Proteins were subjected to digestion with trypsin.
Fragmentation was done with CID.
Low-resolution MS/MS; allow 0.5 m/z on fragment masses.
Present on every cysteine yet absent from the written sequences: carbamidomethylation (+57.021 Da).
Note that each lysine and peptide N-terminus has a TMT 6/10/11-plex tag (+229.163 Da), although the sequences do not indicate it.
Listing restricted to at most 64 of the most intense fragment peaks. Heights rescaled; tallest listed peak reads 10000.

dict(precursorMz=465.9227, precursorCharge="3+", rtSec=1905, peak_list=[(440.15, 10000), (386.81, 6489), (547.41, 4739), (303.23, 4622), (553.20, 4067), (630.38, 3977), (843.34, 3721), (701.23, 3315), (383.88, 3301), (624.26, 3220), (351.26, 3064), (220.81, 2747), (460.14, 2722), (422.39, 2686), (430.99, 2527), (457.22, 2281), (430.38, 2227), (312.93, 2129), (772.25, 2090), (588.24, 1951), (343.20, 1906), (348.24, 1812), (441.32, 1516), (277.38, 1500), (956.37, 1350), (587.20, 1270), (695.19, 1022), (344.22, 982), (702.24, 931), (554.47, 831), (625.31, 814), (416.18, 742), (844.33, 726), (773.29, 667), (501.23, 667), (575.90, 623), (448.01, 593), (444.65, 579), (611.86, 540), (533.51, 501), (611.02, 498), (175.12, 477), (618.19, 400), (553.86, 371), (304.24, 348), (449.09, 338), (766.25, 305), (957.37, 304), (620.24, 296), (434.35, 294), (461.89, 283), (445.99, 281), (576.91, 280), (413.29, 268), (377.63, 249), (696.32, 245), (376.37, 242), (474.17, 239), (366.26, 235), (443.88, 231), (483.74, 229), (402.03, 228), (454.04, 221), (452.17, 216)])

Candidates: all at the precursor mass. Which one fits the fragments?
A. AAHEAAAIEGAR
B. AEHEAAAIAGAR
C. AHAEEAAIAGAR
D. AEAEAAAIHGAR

AEAEAAAIHGAR, listed as D. Matched b and y ions per candidate: 7 for A, 10 for B, 7 for C and 24 for D.

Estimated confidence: high
Explained peaks:
175.12,y1
220.81,y4^2
277.38,y5^2
303.23,y3
312.93,y6^2
348.24,y7^2
351.26,b5^2
383.88,y8^2
386.81,b6^2
422.39,b7^2
430.38,b2
440.15,y4
441.32,y4 13C
460.14,prec-H2O^3
483.74,y10^2
501.23,b3
547.41,b9^2
553.20,y5
575.90,b10^2
624.26,y6
625.31,y6 13C
630.38,b4
695.19,y7
696.32,y7 13C
701.23,b5
702.24,b5 13C
766.25,y8
772.25,b6
773.29,b6 13C
843.34,b7
844.33,b7 13C
956.37,b8
957.37,b8 13C